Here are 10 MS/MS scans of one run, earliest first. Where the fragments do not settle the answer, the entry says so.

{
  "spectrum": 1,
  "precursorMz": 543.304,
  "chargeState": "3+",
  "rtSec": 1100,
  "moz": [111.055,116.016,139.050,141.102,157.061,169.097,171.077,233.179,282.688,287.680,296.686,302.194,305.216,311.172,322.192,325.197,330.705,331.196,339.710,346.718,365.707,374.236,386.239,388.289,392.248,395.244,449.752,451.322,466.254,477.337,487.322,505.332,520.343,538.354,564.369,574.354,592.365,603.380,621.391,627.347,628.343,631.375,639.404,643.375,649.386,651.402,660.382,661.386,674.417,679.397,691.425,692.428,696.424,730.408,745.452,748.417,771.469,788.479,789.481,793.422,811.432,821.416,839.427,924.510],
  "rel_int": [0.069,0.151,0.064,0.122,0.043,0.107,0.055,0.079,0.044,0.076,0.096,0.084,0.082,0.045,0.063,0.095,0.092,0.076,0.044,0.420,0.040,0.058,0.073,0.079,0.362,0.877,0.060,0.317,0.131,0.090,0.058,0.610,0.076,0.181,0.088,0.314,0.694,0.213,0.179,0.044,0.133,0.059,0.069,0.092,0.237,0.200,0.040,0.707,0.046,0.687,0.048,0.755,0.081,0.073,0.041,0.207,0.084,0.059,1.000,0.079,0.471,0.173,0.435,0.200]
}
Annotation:
451.322  y1 +K(tmtpro)
538.354  y2 +S
621.391  y3 +T(-h2o)
692.428  y4 +A
346.718  y4^2+
789.481  y5 +P
395.244  y5^2+
392.248  b1 +(tmtpro)-S
505.332  b2 +L
592.365  b3 +S
679.397  b4 +S
839.427  b5 +C(cam)
520.343  y2-18
603.380  y3-18
302.194  y3-18^2+
674.417  y4-18
771.469  y5-18
386.239  y5-18^2+
466.254  y6-18^2+
487.322  b2-18
574.354  b3-18
661.386  b4-18
821.416  b5-18
477.337  a2
564.369  a3
651.402  a4
811.432  a5
141.102  PA-28 internal
169.097  PA internal
171.077  T(-h2o)S internal
305.216  cleaved tag
Peptide call: (tmtpro)-SLSSC(cam)PAT(-h2o)SK(tmtpro) (very likely, 85%)
Intensity explained: 78% | Organism: Mus musculus

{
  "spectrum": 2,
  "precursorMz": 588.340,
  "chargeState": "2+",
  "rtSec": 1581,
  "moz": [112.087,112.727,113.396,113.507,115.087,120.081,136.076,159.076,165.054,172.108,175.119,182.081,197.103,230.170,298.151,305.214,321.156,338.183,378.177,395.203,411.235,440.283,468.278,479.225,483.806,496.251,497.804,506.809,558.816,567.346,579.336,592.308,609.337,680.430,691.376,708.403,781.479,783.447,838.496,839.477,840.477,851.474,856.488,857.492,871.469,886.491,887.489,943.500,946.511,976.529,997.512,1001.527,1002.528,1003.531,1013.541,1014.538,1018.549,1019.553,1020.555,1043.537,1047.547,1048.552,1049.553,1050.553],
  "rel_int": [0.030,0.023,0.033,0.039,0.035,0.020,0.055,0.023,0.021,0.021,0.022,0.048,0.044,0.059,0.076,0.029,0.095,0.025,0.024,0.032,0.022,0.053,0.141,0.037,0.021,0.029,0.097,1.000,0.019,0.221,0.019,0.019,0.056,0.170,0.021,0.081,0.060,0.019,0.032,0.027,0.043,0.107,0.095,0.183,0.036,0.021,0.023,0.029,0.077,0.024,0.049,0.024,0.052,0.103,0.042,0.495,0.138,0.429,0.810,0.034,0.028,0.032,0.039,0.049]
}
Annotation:
182.081  y1 +Y
338.183  y2 +R
395.203  y3 +G
496.251  y4 +T
609.337  y5 +L
708.403  y6 +V
468.278  b1 +(tmtpro)-Y
567.346  b2 +V
680.430  b3 +L
781.479  b4 +T
838.496  b5 +G
497.804  b6^2+ +R
321.156  y2-17
378.177  y3-17
479.225  y4-17
592.308  y5-17
691.376  y6-17
440.283  a1
579.336  parent-18^2+
112.087  imm R-17
136.076  imm Y
305.214  cleaved tag
Peptide call: (tmtpro)-YVLTGRY (near certain, 99%)
Intensity explained: 23% | Organism: Streptomyces avidinii | Termini: one end was not made by the enzyme

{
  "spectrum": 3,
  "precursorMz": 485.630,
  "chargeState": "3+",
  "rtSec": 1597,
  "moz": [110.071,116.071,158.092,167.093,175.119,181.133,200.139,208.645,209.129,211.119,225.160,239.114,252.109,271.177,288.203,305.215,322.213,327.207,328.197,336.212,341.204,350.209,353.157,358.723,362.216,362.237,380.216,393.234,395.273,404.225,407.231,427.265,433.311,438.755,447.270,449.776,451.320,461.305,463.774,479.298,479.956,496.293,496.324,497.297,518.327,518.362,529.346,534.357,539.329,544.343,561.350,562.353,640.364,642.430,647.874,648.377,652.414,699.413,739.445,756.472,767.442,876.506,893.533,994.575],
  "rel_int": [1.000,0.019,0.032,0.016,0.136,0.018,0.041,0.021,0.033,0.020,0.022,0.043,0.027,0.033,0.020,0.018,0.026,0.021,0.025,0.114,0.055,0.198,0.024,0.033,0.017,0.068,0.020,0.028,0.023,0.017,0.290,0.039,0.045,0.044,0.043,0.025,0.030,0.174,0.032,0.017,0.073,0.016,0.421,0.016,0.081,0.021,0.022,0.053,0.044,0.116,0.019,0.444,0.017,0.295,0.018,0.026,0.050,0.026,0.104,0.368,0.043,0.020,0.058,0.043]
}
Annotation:
175.119  y1 +R
288.203  y2 +L
529.346  y4 +QL
642.430  y5 +I
756.472  y6 +N
893.533  y7 +H
447.270  y7^2+
994.575  y8 +T
362.237  b1 +(tmtpro)-G
461.305  b2 +V
562.353  b3 +T
699.413  b4 +H
350.209  b4^2+
407.231  b5^2+ +N
463.774  b6^2+ +I
158.092  y1-17
271.177  y2-17
739.445  y6-17
876.506  y7-17
438.755  y7-17^2+
544.343  b3-18
341.204  b4-18^2+
433.311  a2
534.357  a3
479.956  parent-17^3+
211.119  TH-28 internal
239.114  TH internal
252.109  HN internal
353.157  THN internal
110.071  imm H
305.215  cleaved tag
Peptide call: (tmtpro)-GVTHNIQLLR (likely, 75%)

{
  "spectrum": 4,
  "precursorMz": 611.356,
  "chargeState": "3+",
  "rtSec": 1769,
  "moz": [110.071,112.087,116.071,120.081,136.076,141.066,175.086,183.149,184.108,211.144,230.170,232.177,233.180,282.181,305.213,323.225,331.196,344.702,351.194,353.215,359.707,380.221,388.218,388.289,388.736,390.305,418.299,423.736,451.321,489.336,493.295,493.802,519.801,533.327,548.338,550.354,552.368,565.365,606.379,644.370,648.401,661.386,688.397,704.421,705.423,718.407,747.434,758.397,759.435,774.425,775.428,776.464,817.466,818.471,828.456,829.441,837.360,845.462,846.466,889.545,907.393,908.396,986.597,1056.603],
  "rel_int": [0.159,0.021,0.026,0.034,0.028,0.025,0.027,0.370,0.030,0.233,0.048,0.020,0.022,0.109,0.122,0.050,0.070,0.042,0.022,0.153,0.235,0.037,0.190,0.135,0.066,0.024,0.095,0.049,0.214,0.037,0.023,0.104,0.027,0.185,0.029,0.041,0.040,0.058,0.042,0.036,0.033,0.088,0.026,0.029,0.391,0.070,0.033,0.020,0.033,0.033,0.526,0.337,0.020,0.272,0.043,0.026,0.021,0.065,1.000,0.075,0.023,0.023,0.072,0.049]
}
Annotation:
451.321  y1 +K(tmtpro)
565.365  y2 +N
648.401  y3 +T(-h2o)
705.423  y4 +G
353.215  y4^2+
776.464  y5 +A
388.736  y5^2+
889.545  y6 +L
986.597  y7 +P
493.802  y7^2+
418.299  b1 +(tmtpro)-L
533.327  b2 +D
661.386  b3 +Q
718.407  b4 +G
775.428  b5 +G
846.466  b6 +A
1056.603  b8 +PL
548.338  y2-17
688.397  y4-17
344.702  y4-17^2+
759.435  y5-17
380.221  y5-17^2+
758.397  b5-17
828.456  b6-18
829.441  b6-17
390.305  a1
747.434  a5
818.471  a6
141.066  GT(-h2o) internal
183.149  PL-28 internal
211.144  PL internal
282.181  APL internal
305.213  cleaved tag
Peptide call: (tmtpro)-LDQGGAPLAGT(-h2o)NK(tmtpro) (very likely, 90%)
Intensity explained: 75% | Organism: Mus musculus

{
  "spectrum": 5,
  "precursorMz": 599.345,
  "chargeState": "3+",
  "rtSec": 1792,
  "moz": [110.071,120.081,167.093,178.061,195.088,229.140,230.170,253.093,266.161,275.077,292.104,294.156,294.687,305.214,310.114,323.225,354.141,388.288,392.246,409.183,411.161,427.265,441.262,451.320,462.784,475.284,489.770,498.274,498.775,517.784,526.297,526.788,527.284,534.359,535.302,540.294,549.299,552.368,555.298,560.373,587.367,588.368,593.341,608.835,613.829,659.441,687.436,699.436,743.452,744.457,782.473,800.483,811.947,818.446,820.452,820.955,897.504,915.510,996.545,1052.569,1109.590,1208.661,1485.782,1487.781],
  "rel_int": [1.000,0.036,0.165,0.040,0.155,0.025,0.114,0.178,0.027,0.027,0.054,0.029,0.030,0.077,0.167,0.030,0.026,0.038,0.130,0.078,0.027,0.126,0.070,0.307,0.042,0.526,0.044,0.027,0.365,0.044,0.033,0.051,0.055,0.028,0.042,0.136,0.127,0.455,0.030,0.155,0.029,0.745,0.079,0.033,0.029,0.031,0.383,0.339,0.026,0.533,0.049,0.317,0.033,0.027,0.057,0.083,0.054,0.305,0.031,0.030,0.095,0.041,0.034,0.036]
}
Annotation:
451.320  y1 +K(tmtpro)
552.368  y2 +T
699.436  y3 +F
800.483  y4 +T
915.510  y5 +D
1052.569  y6 +H
526.788  y6^2+
1109.590  y7 +G
555.298  y7^2+
1208.661  y8 +V
392.246  b1 +(tmtpro)-S
475.284  b2 +T(-h2o)
588.368  b3 +L
687.436  b4 +V
744.457  b5 +G
441.262  b6^2+ +H
996.545  b7 +D
498.775  b7^2+
549.299  b8^2+ +T
534.359  y2-18
782.473  y4-18
897.504  y5-18
517.784  y6-18^2+
489.770  b7-18^2+
540.294  b8-18^2+
613.829  b9-18^2+
560.373  a3
659.441  a4
593.341  parent-18^3+
167.093  GH-28 internal
195.088  GH internal
253.093  HD internal
294.156  VGH internal
310.114  GHD internal
354.141  HDT internal
409.183  VGHD internal
411.161  GHDT internal
110.071  imm H
120.081  imm F
305.214  cleaved tag
Peptide call: (tmtpro)-ST(-h2o)LVGHDTFTK(tmtpro) (very likely, 90%)
Intensity explained: 87% | Organism: Streptomyces avidinii

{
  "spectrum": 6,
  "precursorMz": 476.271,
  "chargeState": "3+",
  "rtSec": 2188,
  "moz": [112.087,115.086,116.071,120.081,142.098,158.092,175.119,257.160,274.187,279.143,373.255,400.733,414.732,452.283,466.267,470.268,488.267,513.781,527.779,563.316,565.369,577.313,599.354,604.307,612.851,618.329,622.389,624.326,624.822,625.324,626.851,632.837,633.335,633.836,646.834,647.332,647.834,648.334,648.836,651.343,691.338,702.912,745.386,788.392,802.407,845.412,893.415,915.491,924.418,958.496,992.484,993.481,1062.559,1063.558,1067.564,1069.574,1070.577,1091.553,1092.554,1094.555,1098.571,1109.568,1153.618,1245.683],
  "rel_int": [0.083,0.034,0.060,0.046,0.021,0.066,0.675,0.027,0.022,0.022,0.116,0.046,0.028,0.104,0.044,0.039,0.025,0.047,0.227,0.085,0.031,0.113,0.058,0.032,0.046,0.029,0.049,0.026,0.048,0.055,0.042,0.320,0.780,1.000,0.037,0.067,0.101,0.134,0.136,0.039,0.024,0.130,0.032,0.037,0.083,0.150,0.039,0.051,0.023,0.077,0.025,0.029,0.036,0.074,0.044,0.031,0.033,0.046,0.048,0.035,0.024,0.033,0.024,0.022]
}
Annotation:
175.119  y1 +R
274.187  y2 +V
373.255  y3 +V
488.267  y9^2+
452.283  b1 +(tmtpro)-F
565.369  b2 +I
622.389  b3 +G
1153.618  b8
158.092  y1-17
257.160  y2-17
604.307  y5-17
691.338  y6-17
788.392  y7-17
845.412  y8-17
958.496  y9-17
470.268  parent-18^3+
112.087  imm R-17
120.081  imm F
Peptide call: (tmtpro)-FIGPSPEVVR with a sodium ion in place of a proton (+21.982 Da) (unlocalised) (very likely, 90%)

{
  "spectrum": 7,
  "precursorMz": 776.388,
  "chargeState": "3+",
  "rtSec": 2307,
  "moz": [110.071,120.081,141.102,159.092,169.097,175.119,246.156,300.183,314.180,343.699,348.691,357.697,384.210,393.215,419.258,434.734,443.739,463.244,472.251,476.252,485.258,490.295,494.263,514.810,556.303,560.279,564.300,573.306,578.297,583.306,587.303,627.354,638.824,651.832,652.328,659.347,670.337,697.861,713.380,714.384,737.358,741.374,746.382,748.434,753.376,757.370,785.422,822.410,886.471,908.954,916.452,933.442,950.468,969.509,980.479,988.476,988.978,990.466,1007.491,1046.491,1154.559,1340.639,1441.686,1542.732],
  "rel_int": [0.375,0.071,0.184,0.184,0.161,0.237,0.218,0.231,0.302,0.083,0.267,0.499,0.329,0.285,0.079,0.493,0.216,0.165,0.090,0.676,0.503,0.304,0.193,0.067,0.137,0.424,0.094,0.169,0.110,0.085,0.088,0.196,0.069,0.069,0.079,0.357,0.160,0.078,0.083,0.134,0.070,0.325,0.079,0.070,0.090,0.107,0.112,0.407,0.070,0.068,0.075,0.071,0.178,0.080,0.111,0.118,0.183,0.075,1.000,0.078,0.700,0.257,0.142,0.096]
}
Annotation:
175.119  y1 +R
246.156  y2 +A
560.279  y6
659.347  y7 +V
822.410  y8 +Y
950.468  y9 +Q
1007.491  y10 +G
1154.559  y11 +F
1340.639  y12 +W
1441.686  y13 +T
1542.732  y14 +T
419.258  b1 +(tmtpro)-N
490.295  b2 +A
627.354  b3 +H
314.180  b3^2+
714.384  b4 +S
357.697  b4^2+
785.422  b5 +A
393.215  b5^2+
886.471  b6 +T
443.739  b6^2+
494.263  b7^2+ +T
587.303  b8^2+ +W
753.376  b11^2+ +FGQ
933.442  y9-17
990.466  y10-17
348.691  b4-18^2+
384.210  b5-18^2+
434.734  b6-18^2+
969.509  b7-18
485.258  b7-18^2+
578.297  b8-18^2+
651.832  b9-18^2+
652.328  b9-17^2+
110.071  imm H
120.081  imm F
159.092  imm W
Peptide call: (tmtpro)-NAHSATTWFGQYVGGAEAR (likely, 75%)

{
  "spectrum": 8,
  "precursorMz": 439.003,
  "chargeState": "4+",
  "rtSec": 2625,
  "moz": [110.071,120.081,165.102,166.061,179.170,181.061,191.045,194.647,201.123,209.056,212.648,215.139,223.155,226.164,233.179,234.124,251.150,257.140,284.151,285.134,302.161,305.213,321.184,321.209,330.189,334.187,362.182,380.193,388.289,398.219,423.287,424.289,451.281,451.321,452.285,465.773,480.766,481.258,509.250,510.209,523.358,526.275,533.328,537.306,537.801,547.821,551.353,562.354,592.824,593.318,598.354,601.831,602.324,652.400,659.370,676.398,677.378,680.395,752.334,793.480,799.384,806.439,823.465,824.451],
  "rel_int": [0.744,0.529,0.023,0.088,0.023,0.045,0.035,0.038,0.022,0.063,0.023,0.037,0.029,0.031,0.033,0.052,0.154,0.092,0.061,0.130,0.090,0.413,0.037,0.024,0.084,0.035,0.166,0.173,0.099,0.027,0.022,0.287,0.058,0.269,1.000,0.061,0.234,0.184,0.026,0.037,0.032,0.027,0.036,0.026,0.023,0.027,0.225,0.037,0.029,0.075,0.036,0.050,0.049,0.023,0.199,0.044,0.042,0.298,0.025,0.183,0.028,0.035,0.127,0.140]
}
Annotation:
451.321  y1 +K(tmtpro)
226.164  y1^2+
562.354  y2 +E(-h2o)
676.398  y3 +N
823.465  y4 +F
480.766  y5^2+ +H
537.306  y6^2+ +I
601.831  y7^2+ +E
452.285  b1 +(tmtpro)-F
551.353  b2 +V
680.395  b3 +E
793.480  b4 +I
465.773  b5^2+ +H
659.370  y3-17
330.189  y3-17^2+
806.439  y4-17
592.824  y7-18^2+
593.318  y7-17^2+
424.289  a1
523.358  a2
652.400  a3
223.155  IH-28 internal
251.150  IH internal
257.140  HF-28 internal
285.134  HF internal
362.182  EIH-18 internal
380.193  EIH internal
398.219  IHF internal
510.209  HFNE(-h2o) internal
110.071  imm H
120.081  imm F
305.213  cleaved tag
Peptide call: (tmtpro)-FVEIHFNE(-h2o)K(tmtpro) (very likely, 90%)
Intensity explained: 79% | Organism: Mus musculus

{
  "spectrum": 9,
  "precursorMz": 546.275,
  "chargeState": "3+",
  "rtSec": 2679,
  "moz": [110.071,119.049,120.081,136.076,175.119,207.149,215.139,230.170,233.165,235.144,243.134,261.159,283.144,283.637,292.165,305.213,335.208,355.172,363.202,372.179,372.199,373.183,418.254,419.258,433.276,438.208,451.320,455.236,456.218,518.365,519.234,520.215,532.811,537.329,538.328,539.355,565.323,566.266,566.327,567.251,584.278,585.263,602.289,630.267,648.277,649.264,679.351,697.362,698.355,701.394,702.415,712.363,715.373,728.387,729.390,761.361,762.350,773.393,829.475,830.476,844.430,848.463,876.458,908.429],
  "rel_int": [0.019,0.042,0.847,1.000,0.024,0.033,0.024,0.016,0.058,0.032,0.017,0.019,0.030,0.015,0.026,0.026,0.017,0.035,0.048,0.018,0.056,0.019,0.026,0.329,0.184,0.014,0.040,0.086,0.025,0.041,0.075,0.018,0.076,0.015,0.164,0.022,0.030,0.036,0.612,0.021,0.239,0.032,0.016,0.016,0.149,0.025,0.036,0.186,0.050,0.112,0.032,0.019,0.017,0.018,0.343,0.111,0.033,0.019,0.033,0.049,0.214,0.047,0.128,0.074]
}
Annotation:
175.119  y1 +R
372.199  y3 +NT(-h2o)
519.234  y4 +M(ox)
648.277  y5 +E
761.361  y6 +L
908.429  y7 +F
419.258  b1 +(tmtpro)-N
566.327  b2 +F
729.390  b3 +Y
876.458  b4 +F
355.172  y3-17
455.236  y4-64
584.278  y5-64
630.267  y5-18
697.362  y6-64
372.179  y6-18^2+
844.430  y7-64
712.363  b3-17
538.328  a2
701.394  a3
848.463  a4
215.139  LE-28 internal
233.165  FL-28 internal
243.134  LE internal
261.159  FL internal
120.081  imm F
136.076  imm Y
305.213  cleaved tag
Peptide call: (tmtpro)-NFYFLEM(ox)NT(-h2o)R (very likely, 85%)
Intensity explained: 81% | Organism: Mus musculus

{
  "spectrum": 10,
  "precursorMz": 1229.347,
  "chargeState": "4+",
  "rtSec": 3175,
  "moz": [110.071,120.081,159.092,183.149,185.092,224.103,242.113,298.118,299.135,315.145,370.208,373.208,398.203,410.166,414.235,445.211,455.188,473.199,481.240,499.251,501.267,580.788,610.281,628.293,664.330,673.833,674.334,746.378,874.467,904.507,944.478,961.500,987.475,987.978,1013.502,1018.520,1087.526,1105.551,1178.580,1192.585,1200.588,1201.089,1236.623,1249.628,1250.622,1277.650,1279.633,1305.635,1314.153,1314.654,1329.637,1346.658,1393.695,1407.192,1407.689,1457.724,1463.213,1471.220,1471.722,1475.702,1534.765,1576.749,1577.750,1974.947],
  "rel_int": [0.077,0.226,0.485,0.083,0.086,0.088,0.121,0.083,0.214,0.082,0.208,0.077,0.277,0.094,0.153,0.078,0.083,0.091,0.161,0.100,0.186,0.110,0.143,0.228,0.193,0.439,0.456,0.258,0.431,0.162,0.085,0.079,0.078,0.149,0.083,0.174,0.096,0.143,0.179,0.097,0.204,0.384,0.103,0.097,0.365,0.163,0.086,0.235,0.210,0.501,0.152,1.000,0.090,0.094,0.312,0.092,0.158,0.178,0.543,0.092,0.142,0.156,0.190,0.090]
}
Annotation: -
Peptide call: not identified

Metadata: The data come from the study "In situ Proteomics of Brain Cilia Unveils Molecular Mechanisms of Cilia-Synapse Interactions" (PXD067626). The sample material stems from Mus musculus. Experimental condition: extract: streptavidin-enriched biotinylated proteins; fraction: fraction 6. Proteins were digested with trypsin. Fragment ions were generated by HCD.